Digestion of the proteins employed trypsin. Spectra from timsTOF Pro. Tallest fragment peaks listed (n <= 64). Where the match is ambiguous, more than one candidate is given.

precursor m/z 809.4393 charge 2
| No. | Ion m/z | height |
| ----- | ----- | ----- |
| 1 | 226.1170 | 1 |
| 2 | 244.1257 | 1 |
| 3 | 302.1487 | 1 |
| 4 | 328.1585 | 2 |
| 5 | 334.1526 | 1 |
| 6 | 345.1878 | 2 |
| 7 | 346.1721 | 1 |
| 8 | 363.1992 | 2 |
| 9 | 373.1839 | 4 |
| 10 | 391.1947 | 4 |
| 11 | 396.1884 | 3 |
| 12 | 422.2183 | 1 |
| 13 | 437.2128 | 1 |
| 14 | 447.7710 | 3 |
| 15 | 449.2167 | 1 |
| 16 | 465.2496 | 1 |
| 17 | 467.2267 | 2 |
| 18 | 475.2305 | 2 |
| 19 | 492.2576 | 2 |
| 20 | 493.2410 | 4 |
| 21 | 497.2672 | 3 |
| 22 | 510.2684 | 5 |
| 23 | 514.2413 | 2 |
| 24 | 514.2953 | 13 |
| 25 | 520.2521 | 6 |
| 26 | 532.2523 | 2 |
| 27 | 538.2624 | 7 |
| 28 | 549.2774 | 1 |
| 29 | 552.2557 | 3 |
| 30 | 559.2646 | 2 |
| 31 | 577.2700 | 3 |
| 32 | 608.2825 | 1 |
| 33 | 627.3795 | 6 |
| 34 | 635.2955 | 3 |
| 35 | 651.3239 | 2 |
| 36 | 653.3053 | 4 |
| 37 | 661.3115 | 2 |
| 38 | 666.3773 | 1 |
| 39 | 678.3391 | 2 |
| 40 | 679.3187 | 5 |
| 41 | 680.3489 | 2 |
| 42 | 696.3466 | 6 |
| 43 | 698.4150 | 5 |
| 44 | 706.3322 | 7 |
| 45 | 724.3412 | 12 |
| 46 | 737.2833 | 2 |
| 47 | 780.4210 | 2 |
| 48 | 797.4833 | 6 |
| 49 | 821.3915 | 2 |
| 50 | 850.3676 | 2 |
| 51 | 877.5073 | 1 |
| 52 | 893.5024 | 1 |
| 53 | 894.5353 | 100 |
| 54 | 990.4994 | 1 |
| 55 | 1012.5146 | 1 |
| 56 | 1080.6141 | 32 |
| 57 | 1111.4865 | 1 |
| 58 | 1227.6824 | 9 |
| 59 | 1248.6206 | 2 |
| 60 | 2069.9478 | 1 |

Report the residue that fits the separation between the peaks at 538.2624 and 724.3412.
The difference is 186.0788, which corresponds to tryptophan (W), residue mass 186.0793.

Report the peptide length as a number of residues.
It contains 14 residues.

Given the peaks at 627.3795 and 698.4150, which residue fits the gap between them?
A difference of 71.0355 is observed; it matches alanine (A), residue mass 71.0371.

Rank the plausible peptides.
AATFFWPVAIPLER (very high)

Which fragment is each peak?
226.12 [b3-H2O+], 244.13 [b3+], 334.15 [int FW], 363.20 [a4+], 373.18 [b4-H2O+], 391.19 [b4+], 396.19 [int TFF], 447.77 [y8++], 467.23 [int ATFF], 497.27 [y4-NH3+], 510.27 [a5+], 514.30 [y4+], 520.25 [b5-H2O+], 538.26 [b5+], 627.38 [y5+], 696.35 [a6+], 698.42 [y6+], 706.33 [b6-H2O+], 724.34 [b6+], 797.48 [y7+], 821.39 [b7+], 877.51 [y8-NH3+], 894.54 [y8+], 1080.61 [y9+], 1227.68 [y10+]

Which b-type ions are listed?
b3, b4, b5, b6 and b7.